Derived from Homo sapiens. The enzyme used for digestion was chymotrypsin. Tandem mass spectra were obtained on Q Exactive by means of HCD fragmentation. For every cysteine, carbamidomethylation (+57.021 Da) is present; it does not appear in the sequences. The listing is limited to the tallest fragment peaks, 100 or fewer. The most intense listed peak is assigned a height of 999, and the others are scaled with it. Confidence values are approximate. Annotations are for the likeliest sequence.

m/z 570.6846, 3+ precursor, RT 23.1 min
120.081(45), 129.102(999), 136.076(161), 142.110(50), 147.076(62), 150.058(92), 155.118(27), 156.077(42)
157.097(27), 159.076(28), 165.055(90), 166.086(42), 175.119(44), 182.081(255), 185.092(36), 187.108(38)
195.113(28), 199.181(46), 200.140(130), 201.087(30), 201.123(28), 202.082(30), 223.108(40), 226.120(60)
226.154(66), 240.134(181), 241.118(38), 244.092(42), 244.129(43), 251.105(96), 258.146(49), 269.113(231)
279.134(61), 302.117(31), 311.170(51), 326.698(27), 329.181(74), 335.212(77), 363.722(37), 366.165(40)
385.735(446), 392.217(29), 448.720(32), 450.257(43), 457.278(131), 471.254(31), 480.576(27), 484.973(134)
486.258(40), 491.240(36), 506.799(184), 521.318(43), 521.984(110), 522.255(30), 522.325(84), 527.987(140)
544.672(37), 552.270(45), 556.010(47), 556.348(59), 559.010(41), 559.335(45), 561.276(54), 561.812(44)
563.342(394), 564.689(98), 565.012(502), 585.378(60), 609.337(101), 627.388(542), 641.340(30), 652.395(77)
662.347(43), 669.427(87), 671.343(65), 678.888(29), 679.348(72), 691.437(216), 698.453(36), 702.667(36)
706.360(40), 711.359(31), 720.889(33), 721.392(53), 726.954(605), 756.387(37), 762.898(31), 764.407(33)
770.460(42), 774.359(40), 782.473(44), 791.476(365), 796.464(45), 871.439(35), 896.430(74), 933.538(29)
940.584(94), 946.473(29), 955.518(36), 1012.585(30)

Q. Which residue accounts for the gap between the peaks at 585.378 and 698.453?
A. Measured gap 113.075 versus residue mass 113.084: a match to leucine or isoleucine (L/I).

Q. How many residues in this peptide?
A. It has 15 residues.

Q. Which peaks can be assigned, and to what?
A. 175.119 [y1 +R]; 335.212 [y6++]; 770.460 [y7 +T]; 385.735 [y7++]; 450.257 [y8++ +E]; 1012.585 [y9 +I]; 506.799 [y9++]; 563.342 [y10++ +I]; 627.388 [y11++ +K]; 691.437 [y12++ +K]; 726.954 [y13++ +A]; 484.973 [y13+++]; 791.476 [y14++ +E]; 527.987 [y14+++]; 258.146 [b2 +KE]; 329.181 [b3 +A]; 457.278 [b4 +K]; 585.378 [b5 +K]; 698.453 [b6 +I]; 940.584 [b8 +IE]; 521.318 [b9++ +T]; 652.395 [y6-NH3]; 326.698 [y6-NH3++]; 782.473 [y14-H2O++]; 240.134 [b2-H2O]; 241.118 [b2-NH3]; 311.170 [b3-H2O]; 565.012 [parent-NH3+++]; 200.140 [internal AK]; 201.087 [internal EA]

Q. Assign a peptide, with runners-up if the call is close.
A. KEAKKIIETPGIRAR, 99%